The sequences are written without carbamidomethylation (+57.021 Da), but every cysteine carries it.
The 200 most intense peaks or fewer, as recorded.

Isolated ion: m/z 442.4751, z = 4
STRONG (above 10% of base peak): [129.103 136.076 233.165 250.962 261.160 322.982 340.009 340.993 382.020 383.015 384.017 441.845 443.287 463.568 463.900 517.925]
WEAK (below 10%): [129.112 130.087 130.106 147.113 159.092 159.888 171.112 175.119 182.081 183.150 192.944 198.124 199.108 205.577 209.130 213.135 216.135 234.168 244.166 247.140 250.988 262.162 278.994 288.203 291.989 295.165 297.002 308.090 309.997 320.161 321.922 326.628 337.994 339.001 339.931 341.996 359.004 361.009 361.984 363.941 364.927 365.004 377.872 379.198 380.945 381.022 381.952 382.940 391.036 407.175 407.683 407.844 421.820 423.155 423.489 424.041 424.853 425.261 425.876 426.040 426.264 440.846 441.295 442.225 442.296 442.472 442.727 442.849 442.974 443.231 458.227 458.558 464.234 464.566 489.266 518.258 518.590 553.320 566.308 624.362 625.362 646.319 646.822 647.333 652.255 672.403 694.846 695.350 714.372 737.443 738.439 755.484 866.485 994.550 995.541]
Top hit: SKYPCHQELAQHLR
Assignment confidence: 99%
Modifications: only the fixed ones
Molecular formula: C76H119N25O22S
Precursor mass error: +1.7 ppm
Matched intensity: 27%
Bond coverage: 12 of 13
Measured neutral mass: 1765.871 Da
Residues the ladder does not order: S1-K2
Fragment assignments:
m/z 175.12: y(1)
m/z 288.20: y(2)
m/z 425.26: y(3)
m/z 213.14: y(3)++
m/z 553.32: y(4)
m/z 624.36: y(5)
m/z 737.44: y(6)
m/z 866.49: y(7)
m/z 994.55: y(8)
m/z 566.31: y(9)++
m/z 377.87: y(9)+++
m/z 646.32: y(10)++
m/z 694.85: y(11)++
m/z 463.57: y(11)+++
m/z 517.93: y(12)+++
m/z 216.14: b(2)
m/z 379.20: b(3)
m/z 489.27: y(8)-NH3++
m/z 198.12: b(2)-H2O
m/z 199.11: b(2)-NH3
m/z 442.47: p++++
m/z 652.26: internal PCHQE
m/z 129.11: immonium R
m/z 136.08: immonium Y
m/z 426.26: y(3) 13C
m/z 463.90: y(11)+++ 13C
m/z 464.23: y(11)+++ 13C2
m/z 464.57: y(11)+++ 13C3
m/z 518.26: y(12)+++ 13C
m/z 518.59: y(12)+++ 13C2
m/z 625.36: y(5) 13C
m/z 646.82: y(10)++ 13C
m/z 695.35: y(11)++ 13C

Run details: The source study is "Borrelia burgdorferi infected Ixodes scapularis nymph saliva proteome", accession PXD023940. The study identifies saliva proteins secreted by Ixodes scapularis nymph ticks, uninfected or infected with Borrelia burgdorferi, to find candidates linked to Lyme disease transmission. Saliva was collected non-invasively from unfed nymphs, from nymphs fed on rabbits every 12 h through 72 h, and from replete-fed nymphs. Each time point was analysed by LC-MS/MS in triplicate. Sample conditions: organism: Ixodes scapularis; material: saliva. Proteins were digested with trypsin. The peptides were measured on Q Exactive.